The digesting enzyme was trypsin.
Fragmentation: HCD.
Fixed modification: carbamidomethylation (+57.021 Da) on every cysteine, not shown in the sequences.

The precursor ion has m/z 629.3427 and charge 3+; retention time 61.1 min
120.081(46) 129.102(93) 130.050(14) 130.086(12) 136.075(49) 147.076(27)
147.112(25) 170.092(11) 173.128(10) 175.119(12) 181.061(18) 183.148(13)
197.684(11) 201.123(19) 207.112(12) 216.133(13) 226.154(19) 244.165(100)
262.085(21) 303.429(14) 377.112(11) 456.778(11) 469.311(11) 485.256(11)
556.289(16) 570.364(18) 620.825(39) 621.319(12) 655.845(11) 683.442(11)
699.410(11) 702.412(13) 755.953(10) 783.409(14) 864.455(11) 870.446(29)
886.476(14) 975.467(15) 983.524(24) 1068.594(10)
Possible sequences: {"NM(+15.99)DLLSKGEAQLAAAIPK": 0.90}
Modified residues: oxidation on M2
Molecular formula: C81H140N22O27S
Bonds covered: 8 of 17
Observed mass: 1885.006 Da
Assigned peaks:
120.081(46)(unknown) 129.102(93)(y1-H2O+) 130.050(14)(unknown) 130.086(12)(y1-NH3+) 136.075(49)(unknown) 147.076(27)(unknown)
147.112(25)(y1+) 170.092(11)(unknown) 173.128(10)(unknown) 175.119(12)(unknown) 181.061(18)(unknown) 183.148(13)(unknown)
197.684(11)(unknown) 201.123(19)(unknown) 207.112(12)(unknown) 216.133(13)(unknown) 226.154(19)(y2-H2O+) 244.165(100)(y2+)
262.085(21)(b2+) 303.429(14)(unknown) 377.112(11)(b3+) 456.778(11)(unknown) 469.311(11)(unknown) 485.256(11)(unknown)
556.289(16)(unknown) 570.364(18)(y6+) 620.825(39)(unknown) 621.319(12)(unknown) 655.845(11)(unknown) 683.442(11)(y7+)
699.410(11)(unknown) 702.412(13)(unknown) 755.953(10)(unknown) 783.409(14)(unknown) 864.455(11)(unknown) 870.446(29)(b17++)
886.476(14)(y17++) 975.467(15)(unknown) 983.524(24)(unknown) 1068.594(10)(y11+)